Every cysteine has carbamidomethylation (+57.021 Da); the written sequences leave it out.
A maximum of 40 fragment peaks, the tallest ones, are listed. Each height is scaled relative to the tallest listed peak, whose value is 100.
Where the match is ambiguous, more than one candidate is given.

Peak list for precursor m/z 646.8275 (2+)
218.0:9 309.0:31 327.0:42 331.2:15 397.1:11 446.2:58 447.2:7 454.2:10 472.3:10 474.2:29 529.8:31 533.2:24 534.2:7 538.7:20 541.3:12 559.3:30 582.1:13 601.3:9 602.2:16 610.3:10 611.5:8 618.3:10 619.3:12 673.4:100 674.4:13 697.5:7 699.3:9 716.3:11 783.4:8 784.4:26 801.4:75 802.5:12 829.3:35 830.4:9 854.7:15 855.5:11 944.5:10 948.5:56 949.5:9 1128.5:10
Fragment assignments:
218.0  y2
331.2  y3
446.2  y4
559.3  y5
673.4  y6
801.4  y7
948.5  y8
538.7  y9++
541.3  y5-H2O
783.4  y7-H2O
784.4  y7-NH3
529.8  y9-H2O++
327.0  b3-H2O
474.2  b4-H2O
602.2  b5-H2O
716.3  b6-H2O
829.3  b7-H2O
1128.5  b10-H2O
447.2  y4 iso1
674.4  y6 iso1
802.5  y7 iso1
949.5  y8 iso1
Peptide call: ESQFQNLDLAK, 99%
Elemental formula: C56H89N15O20; Error: -0.3 ppm; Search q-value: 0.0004; Order not fixed by the main ion series: E1-S2, A10-K11

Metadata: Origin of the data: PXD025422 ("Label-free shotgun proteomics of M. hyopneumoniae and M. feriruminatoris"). Organisms in this study: Mesomycoplasma hyopneumoniae 232 and Mycoplasma feriruminatoris. Conditions of this sample: strain: 232; material: cells; medium: Hayflick medium without glucose with 0.5% sodium pyruvate; time: 48 h growth. Cleaved with trypsin. These are CID spectra acquired on LTQ Orbitrap Velos. Fragment m/z values are accurate only to about 0.5.